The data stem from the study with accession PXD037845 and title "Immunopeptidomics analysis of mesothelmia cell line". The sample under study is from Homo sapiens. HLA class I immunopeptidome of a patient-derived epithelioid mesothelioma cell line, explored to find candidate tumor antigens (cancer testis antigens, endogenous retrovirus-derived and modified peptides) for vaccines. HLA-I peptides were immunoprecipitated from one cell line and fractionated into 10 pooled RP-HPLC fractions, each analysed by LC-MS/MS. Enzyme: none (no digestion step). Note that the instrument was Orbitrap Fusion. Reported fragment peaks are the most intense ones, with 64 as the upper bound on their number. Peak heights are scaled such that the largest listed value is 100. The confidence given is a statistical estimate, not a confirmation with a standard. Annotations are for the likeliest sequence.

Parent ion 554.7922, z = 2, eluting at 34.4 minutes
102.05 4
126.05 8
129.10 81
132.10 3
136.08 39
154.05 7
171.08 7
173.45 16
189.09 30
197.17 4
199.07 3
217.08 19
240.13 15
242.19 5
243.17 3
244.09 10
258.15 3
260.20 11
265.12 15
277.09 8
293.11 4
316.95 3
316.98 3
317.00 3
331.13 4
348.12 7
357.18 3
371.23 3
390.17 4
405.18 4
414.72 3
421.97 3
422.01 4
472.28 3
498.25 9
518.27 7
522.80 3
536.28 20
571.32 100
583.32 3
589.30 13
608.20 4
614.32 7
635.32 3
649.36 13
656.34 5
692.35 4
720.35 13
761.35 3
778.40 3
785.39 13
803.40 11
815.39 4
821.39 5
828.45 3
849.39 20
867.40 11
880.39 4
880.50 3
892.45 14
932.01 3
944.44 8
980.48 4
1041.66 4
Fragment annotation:
132.10  y1
260.20  y2
867.40  y7
980.48  y8
242.19  b2
518.27  b4
589.30  b5
720.35  b6
849.39  b7
243.17  y2-NH3
371.23  y3-H2O
803.40  y7-CH4SO
656.34  b6-CH4SO
785.39  b7-CH4SO
692.35  a6
821.39  a7
522.80  parent-CH4SO++
102.05  imm. E
Likeliest peptide: KIM(+15.99)EAMEKL (prob. 0.85)
Mods: oxidation on M3 | Elemental formula: C47H85N11O15S2 | Intensity explained: 21% | Cleavages seen: 7 of 8 | From protein: Peptidyl-prolyl cis-trans isomerase NIMA-interacting 4 (PIN4, Q9Y237) | Residues: 50-58 | Protein's organism: Homo sapiens | Observed mass: 1107.570 Da | Order not fixed by the main ion series: M3-E4
Another precursor seems to contribute: SENELKEM(+15.99)I (2+, m/z 554.76): b2 217.08, b3 331.13, y4 536.28, y5 649.36, y7 892.45